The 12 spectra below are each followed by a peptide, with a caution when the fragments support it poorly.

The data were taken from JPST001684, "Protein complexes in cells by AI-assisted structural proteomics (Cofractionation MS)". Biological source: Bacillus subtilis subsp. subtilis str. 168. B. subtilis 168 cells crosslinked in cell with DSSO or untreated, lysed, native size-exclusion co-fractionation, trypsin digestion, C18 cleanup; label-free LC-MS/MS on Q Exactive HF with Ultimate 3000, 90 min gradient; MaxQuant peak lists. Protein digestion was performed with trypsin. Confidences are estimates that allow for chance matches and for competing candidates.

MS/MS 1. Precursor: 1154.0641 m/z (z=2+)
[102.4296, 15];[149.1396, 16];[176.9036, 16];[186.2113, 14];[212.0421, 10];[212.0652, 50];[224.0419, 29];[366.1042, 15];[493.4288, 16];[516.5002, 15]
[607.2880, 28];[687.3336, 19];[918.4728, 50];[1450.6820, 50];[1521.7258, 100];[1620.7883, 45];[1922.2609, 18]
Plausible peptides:
#1 NGTDSLVVAGTTGESPTLSTE(me)EK (0.20)
#2 NGTDSLVVAGTTGESPTLSTEE(me)K (0.20)
Fragment annotation (first sequence): 607.29 = y5, 918.47 = y8 +PTL, 1450.68 = y14, 1521.73 = y15 +A, 1620.79 = y16 +V, 687.33 = b7

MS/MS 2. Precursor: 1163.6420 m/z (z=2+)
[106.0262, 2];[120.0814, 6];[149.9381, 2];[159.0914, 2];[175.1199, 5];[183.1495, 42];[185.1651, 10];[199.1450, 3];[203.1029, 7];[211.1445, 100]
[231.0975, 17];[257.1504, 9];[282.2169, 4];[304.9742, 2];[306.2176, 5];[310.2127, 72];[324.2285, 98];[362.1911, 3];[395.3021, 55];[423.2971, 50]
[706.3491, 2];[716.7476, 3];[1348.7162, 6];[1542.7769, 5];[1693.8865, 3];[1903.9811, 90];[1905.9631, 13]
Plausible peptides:
#1 LPLVPLTEDERLSLSSTISE(me)L (0.40)
Fragment annotation: 362.19 = y3 +SE(me)L, 1348.72 = y12, 1903.98 = y17, 211.14 = b2 +LP, 324.23 = b3 +L, 423.30 = b4 +V, 257.15 = y2-H2O, 306.22 = b3-H2O, 183.15 = a2, 395.30 = a4, 203.10 = int(TE-CO), 231.10 = int(TE), 310.21 = int(PLV)

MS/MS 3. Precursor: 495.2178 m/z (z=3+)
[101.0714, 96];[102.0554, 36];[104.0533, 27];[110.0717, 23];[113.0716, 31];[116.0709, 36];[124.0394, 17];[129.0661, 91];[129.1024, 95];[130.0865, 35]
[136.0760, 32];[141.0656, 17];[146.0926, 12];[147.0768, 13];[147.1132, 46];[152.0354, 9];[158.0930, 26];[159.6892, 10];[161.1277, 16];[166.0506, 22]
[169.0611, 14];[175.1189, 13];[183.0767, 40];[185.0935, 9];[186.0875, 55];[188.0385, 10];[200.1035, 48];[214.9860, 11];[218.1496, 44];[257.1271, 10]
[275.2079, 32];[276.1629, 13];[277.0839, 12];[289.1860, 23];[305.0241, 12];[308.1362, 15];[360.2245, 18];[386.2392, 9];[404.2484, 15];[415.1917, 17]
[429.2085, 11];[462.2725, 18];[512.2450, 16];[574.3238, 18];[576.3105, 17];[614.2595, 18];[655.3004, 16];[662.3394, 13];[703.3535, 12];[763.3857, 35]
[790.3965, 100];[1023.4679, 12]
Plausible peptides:
#1 AGQGM(ox)EMTE(me)DEKK (0.60)
#2 AGQGM(ox)EMTED(me)EKK (0.25)
Taxon: Bacillus subtilis
Fragment annotation (first sequence): 147.11 = y1 +K, 275.21 = y2 +K, 404.25 = y3 +E, 662.34 = y5 +E(me)D, 763.39 = y6 +T, 1023.47 = y8 +EM, 512.25 = y8++, 614.26 = y10++ +GM(ox), 129.07 = b2 +AG, 257.13 = b3 +Q, 129.10 = y1-H2O, 130.09 = y1-NH3, 386.24 = y3-H2O, 101.07 = a2, 102.06 = imm(E), 104.05 = imm(M)

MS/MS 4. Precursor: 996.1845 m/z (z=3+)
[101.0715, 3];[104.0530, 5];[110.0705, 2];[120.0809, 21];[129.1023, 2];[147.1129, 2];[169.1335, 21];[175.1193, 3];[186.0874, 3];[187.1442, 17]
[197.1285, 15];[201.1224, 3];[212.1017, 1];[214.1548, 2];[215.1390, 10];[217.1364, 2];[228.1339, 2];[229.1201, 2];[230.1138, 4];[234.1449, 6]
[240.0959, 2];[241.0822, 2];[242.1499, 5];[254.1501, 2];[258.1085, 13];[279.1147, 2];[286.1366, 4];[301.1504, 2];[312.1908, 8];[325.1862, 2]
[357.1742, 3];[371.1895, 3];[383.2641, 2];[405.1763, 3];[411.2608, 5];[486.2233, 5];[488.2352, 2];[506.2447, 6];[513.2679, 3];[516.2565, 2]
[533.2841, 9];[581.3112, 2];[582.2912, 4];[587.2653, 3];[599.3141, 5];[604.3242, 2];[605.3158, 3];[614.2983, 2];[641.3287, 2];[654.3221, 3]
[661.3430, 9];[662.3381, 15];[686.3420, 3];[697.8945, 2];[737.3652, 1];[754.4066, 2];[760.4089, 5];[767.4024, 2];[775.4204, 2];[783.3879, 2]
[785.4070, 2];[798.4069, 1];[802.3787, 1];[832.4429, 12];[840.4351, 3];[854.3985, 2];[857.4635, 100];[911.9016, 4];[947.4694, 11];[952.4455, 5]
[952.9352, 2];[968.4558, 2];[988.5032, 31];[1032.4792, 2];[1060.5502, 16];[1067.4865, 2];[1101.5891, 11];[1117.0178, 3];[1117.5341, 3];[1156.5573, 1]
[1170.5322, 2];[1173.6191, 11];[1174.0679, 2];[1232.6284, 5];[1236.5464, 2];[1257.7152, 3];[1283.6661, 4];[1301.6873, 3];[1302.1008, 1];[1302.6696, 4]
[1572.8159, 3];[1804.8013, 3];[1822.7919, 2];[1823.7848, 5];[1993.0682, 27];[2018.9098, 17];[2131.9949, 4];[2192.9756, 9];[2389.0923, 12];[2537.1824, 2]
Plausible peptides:
#1 GQTQALSVC[+71.0371]TLGALGDVQILDGLGVE[+14.0157]ESK (0.20)
#2 GQTQALSVC[+71.0371]TLGALGDVQILDGLGVEE[+14.0157]SK (0.20)
Fragment annotation (first sequence): 147.11 = y1 +K, 234.14 = y2 +S, 506.24 = y4 +E[+14.0157]E, 605.32 = y5 +V, 662.34 = y6 +G, 775.42 = y7 +L, 832.44 = y8 +G, 947.47 = y9 +D, 1060.55 = y10 +L, 1173.62 = y11 +I, 1301.69 = y12 +Q, 1572.82 = y15 +GDV, 186.09 = b2 +GQ, 486.22 = b5 +TQA, 599.31 = b6 +L, 686.34 = b7 +S, 785.41 = b8 +V, 129.10 = y1-H2O, 488.24 = y4-H2O, 581.31 = b6-H2O, 582.29 = b6-NH3, 767.40 = b8-H2O, 1156.56 = b11-NH3, 228.13 = int(GLG), 242.15 = int(LGA), 301.15 = int(TQA), 357.17 = int(ALGD), 101.07 = imm(Q)

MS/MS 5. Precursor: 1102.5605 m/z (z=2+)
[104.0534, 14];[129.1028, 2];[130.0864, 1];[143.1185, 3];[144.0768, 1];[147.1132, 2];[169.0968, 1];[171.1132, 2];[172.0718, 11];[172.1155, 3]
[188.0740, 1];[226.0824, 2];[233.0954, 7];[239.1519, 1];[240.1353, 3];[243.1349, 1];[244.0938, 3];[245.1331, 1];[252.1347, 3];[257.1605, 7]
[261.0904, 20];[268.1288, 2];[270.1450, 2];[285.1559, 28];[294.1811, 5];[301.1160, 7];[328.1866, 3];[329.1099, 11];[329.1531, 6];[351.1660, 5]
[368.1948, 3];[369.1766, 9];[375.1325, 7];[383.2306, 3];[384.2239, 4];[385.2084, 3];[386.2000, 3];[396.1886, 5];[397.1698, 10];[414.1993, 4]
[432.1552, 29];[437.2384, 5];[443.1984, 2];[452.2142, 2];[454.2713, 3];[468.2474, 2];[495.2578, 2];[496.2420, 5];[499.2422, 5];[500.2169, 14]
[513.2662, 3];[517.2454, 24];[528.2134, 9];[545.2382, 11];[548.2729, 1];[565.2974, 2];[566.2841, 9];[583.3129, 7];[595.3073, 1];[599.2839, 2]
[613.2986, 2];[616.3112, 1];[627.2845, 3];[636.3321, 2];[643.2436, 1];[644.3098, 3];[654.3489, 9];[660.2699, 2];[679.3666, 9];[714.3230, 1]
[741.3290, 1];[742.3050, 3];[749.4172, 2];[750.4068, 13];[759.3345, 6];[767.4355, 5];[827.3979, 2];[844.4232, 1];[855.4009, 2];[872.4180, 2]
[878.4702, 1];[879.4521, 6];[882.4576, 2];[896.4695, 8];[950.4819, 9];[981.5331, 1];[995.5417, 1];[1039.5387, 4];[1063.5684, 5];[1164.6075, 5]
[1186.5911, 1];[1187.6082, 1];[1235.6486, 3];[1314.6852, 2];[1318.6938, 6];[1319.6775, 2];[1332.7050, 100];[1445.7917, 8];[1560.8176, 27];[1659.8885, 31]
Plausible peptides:
#1 MENGIVDLPATLAEALEE(me)FK (0.85)
PTMs: methylation on E18
Chemical formula: C98H158N22O33S
Taxon: Bacillus subtilis
Order taken from the database: M1-E2
Fragment annotation: 147.11 = y1 +K, 294.18 = y2 +F, 437.24 = y3 +E(me), 566.28 = y4 +E, 679.37 = y5 +L, 750.41 = y6 +A, 879.45 = y7 +E, 950.48 = y8 +A, 1063.57 = y9 +L, 1164.61 = y10 +T, 1235.65 = y11 +A, 1332.71 = y12 +P, 1445.79 = y13 +L, 1560.82 = y14 +D, 1659.89 = y15 +V, 261.09 = b2 +ME, 375.13 = b3 +N, 432.16 = b4 +G, 545.24 = b5 +I, 644.31 = b6 +V, 759.33 = b7 +D, 872.42 = b8 +L, 129.10 = y1-H2O, 130.09 = y1-NH3, 548.27 = y4-H2O, 1314.69 = y12-H2O, 878.47 = y16-NH3++, 528.21 = b5-NH3, 627.28 = b6-NH3, 741.33 = b7-H2O, 742.31 = b7-NH3, 855.40 = b8-NH3, 233.10 = a2, 517.25 = a5, 616.31 = a6, 844.42 = a8, 143.12 = int(GI-CO), 144.08 = int(NG-CO), 169.10 = int(PA), 171.11 = int(GI), 172.07 = int(NG), 226.08 = int(EN-H2O), 243.13 = int(LE), 244.09 = int(EN), 252.13 = int(PAT-H2O), 270.15 = int(PAT), 285.16 = int(NGI), 301.12 = int(ENG), 328.19 = int(IVD), 383.23 = int(LPAT), 384.22 = int(NGIV), 385.21 = int(GIVD), 414.20 = int(ENGI), 583.31 = int(PATLAE), 104.05 = imm(M)

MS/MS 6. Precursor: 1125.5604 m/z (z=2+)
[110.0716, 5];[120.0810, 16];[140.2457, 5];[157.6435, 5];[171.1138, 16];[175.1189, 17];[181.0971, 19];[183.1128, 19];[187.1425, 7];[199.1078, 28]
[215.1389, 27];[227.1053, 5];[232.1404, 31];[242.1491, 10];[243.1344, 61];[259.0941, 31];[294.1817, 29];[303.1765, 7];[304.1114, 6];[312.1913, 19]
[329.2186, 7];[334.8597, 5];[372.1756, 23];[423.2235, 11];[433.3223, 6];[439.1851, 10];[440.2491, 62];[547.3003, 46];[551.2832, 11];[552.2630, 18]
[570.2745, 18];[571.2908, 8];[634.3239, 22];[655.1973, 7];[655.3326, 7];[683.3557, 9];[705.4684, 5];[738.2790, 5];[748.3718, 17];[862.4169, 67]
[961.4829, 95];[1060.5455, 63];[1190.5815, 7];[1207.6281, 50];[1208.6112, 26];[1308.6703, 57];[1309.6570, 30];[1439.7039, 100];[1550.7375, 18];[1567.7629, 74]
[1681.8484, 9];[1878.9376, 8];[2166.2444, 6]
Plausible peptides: unknown

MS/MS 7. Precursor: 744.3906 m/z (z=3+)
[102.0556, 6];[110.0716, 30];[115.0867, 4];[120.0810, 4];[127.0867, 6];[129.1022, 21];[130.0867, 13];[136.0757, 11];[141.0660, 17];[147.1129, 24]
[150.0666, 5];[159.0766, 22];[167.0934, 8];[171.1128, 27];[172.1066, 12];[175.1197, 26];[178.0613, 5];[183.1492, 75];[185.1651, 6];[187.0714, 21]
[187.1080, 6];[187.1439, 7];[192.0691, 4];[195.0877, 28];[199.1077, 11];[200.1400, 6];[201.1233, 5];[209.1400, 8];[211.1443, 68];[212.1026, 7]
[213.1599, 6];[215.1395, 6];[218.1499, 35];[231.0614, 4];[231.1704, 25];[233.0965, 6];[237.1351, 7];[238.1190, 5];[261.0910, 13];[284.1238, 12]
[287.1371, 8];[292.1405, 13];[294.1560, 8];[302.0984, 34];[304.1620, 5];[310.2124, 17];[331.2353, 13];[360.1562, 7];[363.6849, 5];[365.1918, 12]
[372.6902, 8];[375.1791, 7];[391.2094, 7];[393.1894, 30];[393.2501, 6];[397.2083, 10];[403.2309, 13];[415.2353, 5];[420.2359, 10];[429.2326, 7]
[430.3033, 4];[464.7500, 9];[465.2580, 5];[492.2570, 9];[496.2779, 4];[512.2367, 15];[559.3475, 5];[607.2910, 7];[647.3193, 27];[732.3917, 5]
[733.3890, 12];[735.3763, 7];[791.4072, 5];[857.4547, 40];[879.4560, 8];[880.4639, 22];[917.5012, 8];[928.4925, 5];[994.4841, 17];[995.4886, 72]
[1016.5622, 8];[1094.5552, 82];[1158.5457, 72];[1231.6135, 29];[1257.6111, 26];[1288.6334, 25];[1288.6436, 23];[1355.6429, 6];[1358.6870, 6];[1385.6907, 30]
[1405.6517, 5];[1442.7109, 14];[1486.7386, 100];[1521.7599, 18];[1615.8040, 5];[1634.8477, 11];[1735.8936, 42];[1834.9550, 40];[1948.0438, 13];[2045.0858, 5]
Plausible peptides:
#1 GEPLVTLYANREN(deam)VDEVIAK (0.50)
#2 GEPLVTLYAN(deam)RENVDEVIAK (0.45)
Taxon: Bacillus subtilis
Fragment annotation (first sequence): 147.11 = y1 +K, 218.15 = y2 +A, 331.24 = y3 +I, 430.30 = y4 +V, 559.35 = y5 +E, 1358.69 = y12, 1521.76 = y13 +Y, 1634.85 = y14 +L, 1735.89 = y15 +T, 1834.96 = y16 +V, 1948.04 = y17 +L, 2045.09 = y18 +P, 187.07 = b2 +GE, 284.12 = b3 +P, 397.21 = b4 +L, 496.28 = b5 +V, 129.10 = y1-H2O, 130.09 = y1-NH3, 200.14 = y2-H2O, 201.12 = y2-NH3, 159.08 = a2, 102.06 = imm(E), 136.08 = imm(Y)

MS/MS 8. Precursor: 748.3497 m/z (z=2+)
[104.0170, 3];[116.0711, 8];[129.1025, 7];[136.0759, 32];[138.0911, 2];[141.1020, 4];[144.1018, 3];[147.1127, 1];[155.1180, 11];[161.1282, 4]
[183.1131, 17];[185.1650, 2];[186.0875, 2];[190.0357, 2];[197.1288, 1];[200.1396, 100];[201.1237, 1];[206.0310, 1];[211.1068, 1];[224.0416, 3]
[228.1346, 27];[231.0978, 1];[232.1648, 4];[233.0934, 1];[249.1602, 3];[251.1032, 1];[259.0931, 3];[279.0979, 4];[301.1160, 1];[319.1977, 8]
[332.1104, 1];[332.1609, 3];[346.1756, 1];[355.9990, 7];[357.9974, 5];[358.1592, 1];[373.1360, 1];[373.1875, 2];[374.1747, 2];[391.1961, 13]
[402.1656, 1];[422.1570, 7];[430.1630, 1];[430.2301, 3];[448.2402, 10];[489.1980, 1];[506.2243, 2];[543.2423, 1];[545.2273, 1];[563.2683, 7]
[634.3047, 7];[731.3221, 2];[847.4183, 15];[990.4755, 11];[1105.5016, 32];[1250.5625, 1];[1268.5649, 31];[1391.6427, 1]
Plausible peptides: unknown

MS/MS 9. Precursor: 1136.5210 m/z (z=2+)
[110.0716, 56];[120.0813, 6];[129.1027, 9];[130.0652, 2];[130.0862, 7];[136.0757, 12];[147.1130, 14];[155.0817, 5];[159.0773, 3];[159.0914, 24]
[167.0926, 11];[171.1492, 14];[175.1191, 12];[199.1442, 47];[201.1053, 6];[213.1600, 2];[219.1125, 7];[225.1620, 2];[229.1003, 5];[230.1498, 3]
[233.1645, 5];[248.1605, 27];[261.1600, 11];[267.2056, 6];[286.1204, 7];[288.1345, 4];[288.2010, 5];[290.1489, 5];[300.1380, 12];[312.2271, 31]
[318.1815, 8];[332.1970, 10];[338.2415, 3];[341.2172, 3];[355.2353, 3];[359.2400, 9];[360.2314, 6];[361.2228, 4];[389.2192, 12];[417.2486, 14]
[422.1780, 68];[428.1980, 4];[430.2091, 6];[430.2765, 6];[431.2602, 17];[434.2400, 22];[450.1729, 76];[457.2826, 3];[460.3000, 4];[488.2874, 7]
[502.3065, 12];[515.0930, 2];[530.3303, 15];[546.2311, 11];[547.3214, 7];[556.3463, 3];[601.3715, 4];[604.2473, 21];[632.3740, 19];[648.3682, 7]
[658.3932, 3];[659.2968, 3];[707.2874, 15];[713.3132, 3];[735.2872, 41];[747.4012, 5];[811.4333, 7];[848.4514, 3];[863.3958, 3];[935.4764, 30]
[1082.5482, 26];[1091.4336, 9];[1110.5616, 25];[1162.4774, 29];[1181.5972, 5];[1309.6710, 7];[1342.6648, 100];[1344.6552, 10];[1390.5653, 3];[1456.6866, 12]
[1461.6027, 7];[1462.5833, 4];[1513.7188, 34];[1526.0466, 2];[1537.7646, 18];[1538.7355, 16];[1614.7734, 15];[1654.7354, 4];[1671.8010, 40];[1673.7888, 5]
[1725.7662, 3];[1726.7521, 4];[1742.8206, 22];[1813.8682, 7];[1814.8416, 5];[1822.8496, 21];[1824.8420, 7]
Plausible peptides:
#1 AN(-nh3)SGHPGMPMGAAPMAYTLWTK (0.70)
Fragment annotation: 147.11 = y1 +K, 248.16 = y2 +T, 434.24 = y3 +W, 547.32 = y4 +L, 648.37 = y5 +T, 811.43 = y6 +Y, 1110.56 = y9 +PMA, 1181.60 = y10 +A, 1309.67 = y12 +GA, 1537.76 = y14 +PM, 1822.85 = y17 +PGM, 450.17 = b5, 604.25 = b7 +PG, 735.29 = b8 +M, 1091.43 = b12, 546.23 = b12++, 1162.48 = b13 +A, 1390.57 = b15 +PM, 1461.60 = b16 +A, 129.10 = y1-H2O, 130.09 = y1-NH3, 230.15 = y2-H2O, 422.18 = a5, 707.29 = a8, 286.12 = int(PGM), 300.14 = int(APM), 428.20 = int(PMGAA), 110.07 = imm(H), 136.08 = imm(Y), 159.09 = imm(W)

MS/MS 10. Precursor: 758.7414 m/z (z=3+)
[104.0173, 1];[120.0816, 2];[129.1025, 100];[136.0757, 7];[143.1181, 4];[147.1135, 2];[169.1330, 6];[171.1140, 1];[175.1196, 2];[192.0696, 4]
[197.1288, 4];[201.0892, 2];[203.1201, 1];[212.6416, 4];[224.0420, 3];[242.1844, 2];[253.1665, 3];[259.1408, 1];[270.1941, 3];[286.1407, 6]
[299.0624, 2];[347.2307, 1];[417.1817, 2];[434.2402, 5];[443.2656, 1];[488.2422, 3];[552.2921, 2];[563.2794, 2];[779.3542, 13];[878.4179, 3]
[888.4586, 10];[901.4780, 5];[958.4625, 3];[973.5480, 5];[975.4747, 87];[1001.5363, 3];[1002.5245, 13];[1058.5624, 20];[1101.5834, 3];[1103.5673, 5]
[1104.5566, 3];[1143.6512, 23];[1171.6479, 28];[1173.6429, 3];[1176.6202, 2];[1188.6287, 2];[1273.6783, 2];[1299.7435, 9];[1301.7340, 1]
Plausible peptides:
#1 IRFPETSGIGIKPVSEE(me)GTSR (0.65)
#2 IRFPETSGIGIKPVSEEGTSR(me) (0.15)
Fragment annotation (first sequence): 175.12 = y1 +R, 563.28 = y5, 779.35 = y7 +SE, 878.42 = y8 +V, 975.47 = y9 +P, 488.24 = y9++, 1103.57 = y10 +K, 552.29 = y10++, 1273.68 = y12 +GI, 270.19 = b2 +IR, 888.46 = b8, 1001.54 = b9 +I, 1058.56 = b10 +G, 1171.65 = b11 +I, 1299.74 = b12 +K, 253.17 = b2-NH3, 973.55 = a9, 1143.65 = a11, 143.12 = int(GI-CO), 169.13 = int(PV-CO), 171.11 = int(GI), 197.13 = int(PV), 201.09 = int(E(me)G), 242.18 = int(IK), 120.08 = imm(F)

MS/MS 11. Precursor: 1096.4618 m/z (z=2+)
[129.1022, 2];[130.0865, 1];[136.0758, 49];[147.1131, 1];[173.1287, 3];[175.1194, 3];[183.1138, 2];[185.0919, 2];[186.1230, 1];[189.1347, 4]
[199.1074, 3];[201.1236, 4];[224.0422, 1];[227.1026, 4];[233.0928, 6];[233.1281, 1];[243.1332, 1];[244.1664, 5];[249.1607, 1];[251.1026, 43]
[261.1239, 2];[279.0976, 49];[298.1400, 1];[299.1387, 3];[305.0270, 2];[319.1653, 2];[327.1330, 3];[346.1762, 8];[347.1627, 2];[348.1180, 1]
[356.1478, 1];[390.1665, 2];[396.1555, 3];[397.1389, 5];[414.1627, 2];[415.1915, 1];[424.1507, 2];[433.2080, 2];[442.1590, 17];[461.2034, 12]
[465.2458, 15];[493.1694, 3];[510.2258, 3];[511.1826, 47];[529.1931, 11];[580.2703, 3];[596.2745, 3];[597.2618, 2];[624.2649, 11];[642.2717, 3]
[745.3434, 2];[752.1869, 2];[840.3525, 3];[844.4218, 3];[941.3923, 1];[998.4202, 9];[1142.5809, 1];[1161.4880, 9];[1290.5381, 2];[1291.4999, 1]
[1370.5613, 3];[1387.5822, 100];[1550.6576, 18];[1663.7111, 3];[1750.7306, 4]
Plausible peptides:
#1 DYYSIYPEYGTMEDFE(me)R (0.80)
#2 DYYSIYPEYGTMEDFER(me) (0.05)
Taxon: Bacillus subtilis
Fragment annotation (first sequence): 175.12 = y1 +R, 465.25 = y3 +FE(me), 580.27 = y4 +D, 840.35 = y6 +ME, 941.39 = y7 +T, 998.42 = y8 +G, 1161.49 = y9 +Y, 1290.54 = y10 +E, 1387.58 = y11 +P, 1550.66 = y12 +Y, 1663.71 = y13 +I, 1750.73 = y14 +S, 279.10 = b2 +DY, 442.16 = b3 +Y, 529.19 = b4 +S, 642.27 = b5 +I, 1370.56 = y11-NH3, 424.15 = b3-H2O, 511.18 = b4-H2O, 624.26 = b5-H2O, 251.10 = a2, 414.16 = a3, 173.13 = int(SI-CO), 183.11 = int(SI-H2O), 199.11 = int(PE-CO), 201.12 = int(SI), 227.10 = int(PE), 233.09 = int(TM), 233.13 = int(YP-CO), 261.12 = int(YP), 299.14 = int(YY-CO), 327.13 = int(YY), 390.17 = int(YPE), 136.08 = imm(Y)

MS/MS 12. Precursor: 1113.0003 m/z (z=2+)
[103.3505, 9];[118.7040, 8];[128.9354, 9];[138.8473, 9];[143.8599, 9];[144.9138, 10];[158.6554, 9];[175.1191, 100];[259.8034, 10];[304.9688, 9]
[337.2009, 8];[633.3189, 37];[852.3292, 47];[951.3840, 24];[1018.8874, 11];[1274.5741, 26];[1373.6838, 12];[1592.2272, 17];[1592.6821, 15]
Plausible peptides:
#1 ASENAEIDVPQAMVDTELDR with a sodium ion in place of a proton (+21.982 Da); the site is not settled (0.40)
Fragment annotation: 175.12 = y1 +R, 633.32 = y5, 1373.68 = y12, 852.33 = b8, 951.38 = b9 +V, 1592.68 = b15